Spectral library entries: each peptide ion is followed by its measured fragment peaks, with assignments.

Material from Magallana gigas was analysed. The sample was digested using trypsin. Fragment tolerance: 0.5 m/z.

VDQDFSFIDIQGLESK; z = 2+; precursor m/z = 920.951
m/z:1235.69 | intensity:100
m/z:1236.66 | intensity:84 | assignment:y_11
m/z:1237.63 | intensity:32 | assignment:y_11 13C
m/z:889.54 | intensity:27 | assignment:y_8
m/z:606.28 | intensity:18
m/z:588.24 | intensity:14 | assignment:b_5-NH3
m/z:1002.55 | intensity:14 | assignment:y_9
m/z:912.06 | intensity:12 | assignment:parent-H2O++
m/z:1149.66 | intensity:12 | assignment:y_10
m/z:533.35 | intensity:11 | assignment:y_5
m/z:890.56 | intensity:10 | assignment:y_8 13C
m/z:903.64 | intensity:8
m/z:1003.52 | intensity:7 | assignment:y_9 13C
m/z:1150.64 | intensity:7 | assignment:y_10 13C
m/z:661.44 | intensity:7 | assignment:y_6
m/z:991.52 | intensity:7
m/z:952.35 | intensity:6 | assignment:b_8
m/z:1364.73 | intensity:6
m/z:904.54 | intensity:6
m/z:1365.67 | intensity:6
m/z:477.24 | intensity:5
m/z:774.53 | intensity:5 | assignment:y_7
m/z:839.39 | intensity:5 | assignment:b_7
m/z:376.30 | intensity:5
m/z:814.16 | intensity:5
m/z:607.26 | intensity:4
m/z:1308.57 | intensity:4 | assignment:b_11
m/z:902.93 | intensity:4
m/z:589.28 | intensity:4 | assignment:b_5-NH3 13C
m/z:420.36 | intensity:4
m/z:570.22 | intensity:4
m/z:1180.57 | intensity:4 | assignment:b_10
m/z:1383.72 | intensity:4 | assignment:y_12
m/z:605.36 | intensity:4 | assignment:b_5
m/z:1309.59 | intensity:4 | assignment:b_11 13C
m/z:775.52 | intensity:4
m/z:1138.63 | intensity:4
m/z:618.61 | intensity:4
m/z:644.41 | intensity:4 | assignment:y_6-NH3
m/z:840.48 | intensity:3 | assignment:b_7 13C
m/z:805.61 | intensity:3
m/z:1067.58 | intensity:3 | assignment:b_9
m/z:1479.77 | intensity:3 | assignment:b_13 13C
m/z:458.27 | intensity:3
m/z:345.26 | intensity:3 | assignment:y_3-H2O
m/z:886.32 | intensity:3
m/z:674.39 | intensity:3 | assignment:b_6-H2O
m/z:905.47 | intensity:3
m/z:1478.71 | intensity:3 | assignment:b_13
m/z:534.29 | intensity:3 | assignment:y_5 13C
m/z:1151.71 | intensity:3
m/z:349.33 | intensity:3
m/z:646.48 | intensity:3
m/z:1421.70 | intensity:3
m/z:363.31 | intensity:3 | assignment:y_3
m/z:1238.63 | intensity:3
m/z:692.37 | intensity:3 | assignment:b_6
m/z:530.29 | intensity:3
m/z:992.54 | intensity:3
m/z:1580.73 | intensity:3
m/z:1139.53 | intensity:3
m/z:1465.76 | intensity:3
m/z:850.45 | intensity:3
m/z:1581.77 | intensity:2
How sure: confident, 99%

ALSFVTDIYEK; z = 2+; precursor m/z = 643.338
m/z:634.47 | intensity:100 | assignment:parent-H2O++
m/z:768.40 | intensity:57 | assignment:y_6
m/z:1101.50 | intensity:44 | assignment:y_9
m/z:867.44 | intensity:30 | assignment:y_7
m/z:1102.52 | intensity:27 | assignment:y_9 13C
m/z:769.40 | intensity:22 | assignment:y_6 13C
m/z:551.41 | intensity:20 | assignment:y_9++
m/z:518.25 | intensity:17 | assignment:b_5
m/z:542.32 | intensity:16 | assignment:y_9-H2O++
m/z:667.35 | intensity:16 | assignment:y_5
m/z:621.73 | intensity:15
m/z:511.59 | intensity:14
m/z:1014.47 | intensity:13 | assignment:y_8
m/z:868.42 | intensity:13 | assignment:y_7 13C
m/z:633.54 | intensity:12
m/z:439.30 | intensity:11 | assignment:y_3
m/z:625.37 | intensity:9
m/z:526.44 | intensity:8
m/z:500.26 | intensity:8 | assignment:b_5-H2O
m/z:529.91 | intensity:8
m/z:622.69 | intensity:8
m/z:401.26 | intensity:8 | assignment:b_4-H2O
m/z:619.37 | intensity:8 | assignment:b_6
m/z:857.01 | intensity:8
m/z:851.04 | intensity:8
m/z:847.45 | intensity:8 | assignment:b_8
m/z:1015.45 | intensity:7 | assignment:y_8 13C
m/z:850.39 | intensity:7 | assignment:y_7-NH3
m/z:607.96 | intensity:6 | assignment:y_10++
m/z:624.24 | intensity:6
m/z:387.38 | intensity:6
m/z:512.30 | intensity:6
m/z:571.60 | intensity:6
m/z:601.52 | intensity:5
m/z:627.44 | intensity:5
m/z:817.72 | intensity:5
m/z:490.21 | intensity:5
m/z:631.47 | intensity:5
m/z:668.29 | intensity:5 | assignment:y_5 13C
m/z:613.12 | intensity:4
m/z:626.39 | intensity:4
m/z:1007.48 | intensity:4
m/z:552.34 | intensity:4 | assignment:y_4
m/z:1139.54 | intensity:4 | assignment:b_10
m/z:485.03 | intensity:4
m/z:533.49 | intensity:4
m/z:272.21 | intensity:4 | assignment:b_3
m/z:235.13 | intensity:4
m/z:858.05 | intensity:4
m/z:535.02 | intensity:4
m/z:716.59 | intensity:4
m/z:826.11 | intensity:4
m/z:742.08 | intensity:4
m/z:373.31 | intensity:4
m/z:616.21 | intensity:4
m/z:620.47 | intensity:4 | assignment:b_6 13C
m/z:818.49 | intensity:3
m/z:751.21 | intensity:3
m/z:848.61 | intensity:3 | assignment:b_8 13C
m/z:1010.53 | intensity:3 | assignment:b_9
m/z:632.45 | intensity:3
m/z:519.29 | intensity:3 | assignment:b_5 13C
m/z:777.24 | intensity:3
m/z:829.40 | intensity:3 | assignment:b_8-H2O
How sure: confident, 99%

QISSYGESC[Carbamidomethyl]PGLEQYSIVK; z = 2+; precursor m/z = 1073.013
m/z:1133.58 | intensity:100 | assignment:y_10
m/z:1064.13 | intensity:46 | assignment:parent-H2O++
m/z:1134.57 | intensity:39 | assignment:y_10 13C
m/z:1380.63 | intensity:31 | assignment:y_12
m/z:1566.72 | intensity:24 | assignment:y_14
m/z:1293.59 | intensity:21 | assignment:y_11
m/z:1055.55 | intensity:19
m/z:1034.64 | intensity:18
m/z:866.49 | intensity:17 | assignment:y_7
m/z:1381.67 | intensity:17 | assignment:y_12 13C
m/z:952.52 | intensity:16 | assignment:y_17++
m/z:1012.38 | intensity:13 | assignment:b_9
m/z:1294.63 | intensity:12 | assignment:y_11 13C
m/z:994.36 | intensity:11 | assignment:b_9-H2O
m/z:1040.56 | intensity:11
m/z:737.46 | intensity:11 | assignment:y_6
m/z:1567.70 | intensity:10 | assignment:y_14 13C
m/z:748.37 | intensity:10 | assignment:b_7-NH3
m/z:977.34 | intensity:9
m/z:1054.77 | intensity:7
m/z:544.22 | intensity:6
m/z:1036.45 | intensity:6 | assignment:y_9
m/z:995.35 | intensity:6
m/z:1904.36 | intensity:6
m/z:1109.54 | intensity:6 | assignment:b_10
m/z:1013.31 | intensity:5 | assignment:b_9 13C
m/z:1037.56 | intensity:5 | assignment:y_9 13C
m/z:1905.24 | intensity:5
m/z:609.41 | intensity:5 | assignment:y_5
m/z:1061.34 | intensity:5
m/z:1046.21 | intensity:5
m/z:979.49 | intensity:4 | assignment:y_8
m/z:1900.28 | intensity:4
m/z:835.36 | intensity:4 | assignment:b_8-NH3
m/z:747.41 | intensity:4 | assignment:b_7-H2O
m/z:834.39 | intensity:4 | assignment:b_8-H2O
m/z:852.60 | intensity:4
m/z:446.33 | intensity:4 | assignment:y_4
m/z:978.35 | intensity:4
m/z:1510.70 | intensity:4 | assignment:y_13 13C
m/z:1047.07 | intensity:4
m/z:867.47 | intensity:4 | assignment:y_7 13C
m/z:1816.91 | intensity:4 | assignment:y_16
m/z:765.28 | intensity:4 | assignment:b_7
m/z:865.44 | intensity:4 | assignment:y_15++
m/z:1729.79 | intensity:3 | assignment:y_15
m/z:1279.43 | intensity:3 | assignment:b_12
m/z:943.41 | intensity:3 | assignment:y_17-H2O++
m/z:1509.73 | intensity:3 | assignment:y_13
m/z:1699.77 | intensity:3 | assignment:b_15
m/z:1408.53 | intensity:3 | assignment:b_13
m/z:976.38 | intensity:3
m/z:562.26 | intensity:3 | assignment:b_5-NH3
m/z:1041.42 | intensity:3
m/z:1020.29 | intensity:3
m/z:1817.87 | intensity:3 | assignment:y_16 13C
m/z:619.30 | intensity:3 | assignment:b_6-NH3
m/z:363.26 | intensity:2
m/z:1166.21 | intensity:2
m/z:1262.59 | intensity:2 | assignment:b_12-NH3
m/z:1390.71 | intensity:2 | assignment:b_13-H2O
m/z:561.22 | intensity:2 | assignment:b_5-H2O
m/z:1023.50 | intensity:2
m/z:817.44 | intensity:2
How sure: confident, 99%